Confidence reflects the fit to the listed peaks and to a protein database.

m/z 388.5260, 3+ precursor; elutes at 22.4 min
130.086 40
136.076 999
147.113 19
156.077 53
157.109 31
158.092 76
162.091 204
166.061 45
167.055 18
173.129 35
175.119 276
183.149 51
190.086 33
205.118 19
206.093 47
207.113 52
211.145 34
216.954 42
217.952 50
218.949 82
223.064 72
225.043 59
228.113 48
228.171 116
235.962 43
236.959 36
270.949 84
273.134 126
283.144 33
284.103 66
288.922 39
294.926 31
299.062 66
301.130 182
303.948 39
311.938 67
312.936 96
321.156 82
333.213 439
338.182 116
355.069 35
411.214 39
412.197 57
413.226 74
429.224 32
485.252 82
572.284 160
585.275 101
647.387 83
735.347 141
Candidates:
1. KYHYSFYR (99%)
Modifications: none; Theoretical neutral mass: 1162.5560 Da; Backbone bonds with an ion: 5 of 7; Source protein: Alpha-2-macroglobulin (A2M, F6QAD8); Observed mass: 1162.556 Da; Residues whose order the peaks leave open: K1-H3
Peaks accounted for: 175.12: y1, 338.18: y2, 485.25: y3, 572.28: y4, 735.35: y5, 429.22: b3, 157.11: y1-18, 158.09: y1-17, 321.16: y2-17, 411.21: b3-18, 412.20: b3-17, 273.13: internal YH-28, 301.13: internal YH, 136.08: imm Y

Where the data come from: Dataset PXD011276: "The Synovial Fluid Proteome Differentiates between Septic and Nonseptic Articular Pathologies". Sample: Equus caballus. Cleavage enzyme: trypsin. Measurements were performed with Q Exactive as the instrument.